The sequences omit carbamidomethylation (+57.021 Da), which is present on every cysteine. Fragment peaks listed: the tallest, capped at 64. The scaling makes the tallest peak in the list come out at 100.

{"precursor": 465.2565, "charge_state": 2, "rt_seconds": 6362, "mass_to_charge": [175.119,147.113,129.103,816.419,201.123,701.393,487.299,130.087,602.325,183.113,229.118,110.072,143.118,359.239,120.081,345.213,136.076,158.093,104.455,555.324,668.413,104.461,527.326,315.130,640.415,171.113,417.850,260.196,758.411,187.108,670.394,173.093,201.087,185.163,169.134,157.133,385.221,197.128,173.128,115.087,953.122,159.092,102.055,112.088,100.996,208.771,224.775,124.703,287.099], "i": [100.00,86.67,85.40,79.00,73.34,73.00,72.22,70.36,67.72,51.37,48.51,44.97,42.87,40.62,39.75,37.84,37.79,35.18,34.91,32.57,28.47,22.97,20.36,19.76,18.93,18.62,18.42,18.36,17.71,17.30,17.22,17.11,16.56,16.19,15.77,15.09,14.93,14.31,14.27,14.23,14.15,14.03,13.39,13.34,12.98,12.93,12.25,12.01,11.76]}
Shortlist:
#1 LDVDQALR, probability 0.99
From protein: Malonyl-CoA synthase (L490_3206, A0ABR4R9R2)
Protein positions: 233-240
Organism: Bordetella bronchiseptica
Annotation: y_1 = 175.119, y_7 = 816.419, a_2 = 201.123, y_6 = 701.393, y_4 = 487.299, y_5 = 602.325, b_2 = 229.118, y_3 = 359.239, y_1-17 = 158.093, int(DQA) = 315.130, imm(R-17) = 112.088

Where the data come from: This sample is of Bordetella bronchiseptica origin. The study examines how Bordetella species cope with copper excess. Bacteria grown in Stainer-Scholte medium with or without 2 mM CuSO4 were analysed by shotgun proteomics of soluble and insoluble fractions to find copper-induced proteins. Conditions of this sample: material: cells; medium: Stainer-Scholte medium. Protein digestion was performed with trypsin. The mass spectrometer used for acquisition was Q Exactive.